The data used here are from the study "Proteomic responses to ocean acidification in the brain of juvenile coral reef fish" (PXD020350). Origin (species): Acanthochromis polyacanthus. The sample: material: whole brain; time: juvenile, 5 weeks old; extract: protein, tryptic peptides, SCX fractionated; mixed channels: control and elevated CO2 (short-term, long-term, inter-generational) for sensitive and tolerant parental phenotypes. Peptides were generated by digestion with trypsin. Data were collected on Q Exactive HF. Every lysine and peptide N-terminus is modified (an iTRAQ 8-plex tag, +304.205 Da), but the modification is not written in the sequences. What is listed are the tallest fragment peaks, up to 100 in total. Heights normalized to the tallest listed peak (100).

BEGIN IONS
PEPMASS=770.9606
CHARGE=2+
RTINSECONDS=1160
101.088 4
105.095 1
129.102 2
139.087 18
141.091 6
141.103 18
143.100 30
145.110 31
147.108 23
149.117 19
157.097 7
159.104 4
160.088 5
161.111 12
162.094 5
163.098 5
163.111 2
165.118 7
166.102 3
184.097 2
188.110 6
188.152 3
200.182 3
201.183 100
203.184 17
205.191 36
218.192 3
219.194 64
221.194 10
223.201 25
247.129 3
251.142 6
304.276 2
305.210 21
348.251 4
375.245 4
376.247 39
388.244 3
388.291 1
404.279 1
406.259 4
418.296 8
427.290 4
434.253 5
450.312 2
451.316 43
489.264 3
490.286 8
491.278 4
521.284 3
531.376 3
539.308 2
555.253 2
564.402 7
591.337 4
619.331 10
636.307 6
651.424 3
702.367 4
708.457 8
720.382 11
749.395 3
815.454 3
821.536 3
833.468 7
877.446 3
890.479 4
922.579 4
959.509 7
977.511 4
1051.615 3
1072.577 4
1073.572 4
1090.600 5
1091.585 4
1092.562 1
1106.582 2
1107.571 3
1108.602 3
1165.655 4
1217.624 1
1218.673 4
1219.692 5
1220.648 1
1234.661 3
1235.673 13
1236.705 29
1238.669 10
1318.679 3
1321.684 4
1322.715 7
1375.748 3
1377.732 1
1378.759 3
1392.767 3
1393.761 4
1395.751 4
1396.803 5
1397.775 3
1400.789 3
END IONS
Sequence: ANETLGSLK
Chance of being right: 99%
Modifications: only the fixed ones
Theoretical neutral mass: 1539.9082 Da
Mass error: -1.0 ppm
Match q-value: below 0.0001
Fragment matches: intact tag 305.210 | a1 348.251 | b1 376.247 | y1 451.316 | b2 490.286 | y2 564.402 | a3 591.337 | b3 619.331 | y3 651.424 | b4-H2O 702.367 | y4 708.457 | b4 720.382 | b5-H2O 815.454 | y5 821.536 | b5 833.468 | b6 890.479 | y6 922.579 | b7-H2O 959.509 | b7 977.511 | y7 1051.615 | b8-H2O 1072.577 | b8-NH3 1073.572 | b8 1090.600 | y8 1165.655